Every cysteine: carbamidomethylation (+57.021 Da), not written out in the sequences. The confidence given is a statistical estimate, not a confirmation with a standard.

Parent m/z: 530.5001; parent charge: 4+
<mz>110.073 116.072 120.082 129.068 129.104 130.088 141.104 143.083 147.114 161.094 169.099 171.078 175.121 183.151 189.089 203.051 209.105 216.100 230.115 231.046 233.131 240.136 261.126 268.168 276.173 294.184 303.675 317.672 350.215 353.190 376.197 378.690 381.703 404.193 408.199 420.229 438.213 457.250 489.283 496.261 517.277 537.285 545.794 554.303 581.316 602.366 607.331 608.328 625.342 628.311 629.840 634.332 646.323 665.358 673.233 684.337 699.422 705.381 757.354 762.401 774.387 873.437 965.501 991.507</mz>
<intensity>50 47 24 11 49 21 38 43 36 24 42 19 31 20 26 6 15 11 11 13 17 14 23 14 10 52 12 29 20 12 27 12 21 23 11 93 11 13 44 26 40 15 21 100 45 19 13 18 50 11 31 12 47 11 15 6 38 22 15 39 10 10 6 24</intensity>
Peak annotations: y1 (147.114), y2 (294.184), y3 (457.250), y4 (554.303), y5 (625.342), y6 (762.401), y6 2+ (381.703), y8 (991.507), y8 2+ (496.261), y9 2+ (545.794), y10 2+ (581.316), y11 2+ (629.840), y11 3+ (420.229), y12 2+ (665.358), y1-H2O (129.104), y1-NH3 (130.088), y2-H2O (276.173), y7-NH3 (873.437), y9-NH3 2+ (537.285), AP-CO internal (141.104), TS-CO internal (161.094), AP internal (169.099), TS-H2O internal (171.078), TS internal (189.089), HA internal (209.105), TQ internal (230.115), PY-CO internal (233.131), APA internal (240.136), PY internal (261.126), PAV internal (268.168), PYF internal (408.199), TQHA internal (438.213), imm. H (110.073), imm. F (120.082)
Assignment: (carb)-STSSSCHAPAVTQHAPYFK
Estimated confidence: 99%
Monoisotopic mass: 2117.9589 Da | Mass error: +5.8 ppm | Intensity explained: 61% | Bonds covered: 11 of 18 | Source protein: Thioredoxin-dependent peroxide reductase, mitochondrial (PRDX3, P30048) | Residues: 55-73 | Species: Homo sapiens | Neutral mass: 2117.971 Da | Order not fixed by the main ion series: S1-H7, T12-Q13

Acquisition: Species: Homo sapiens. Fragmentation by HCD.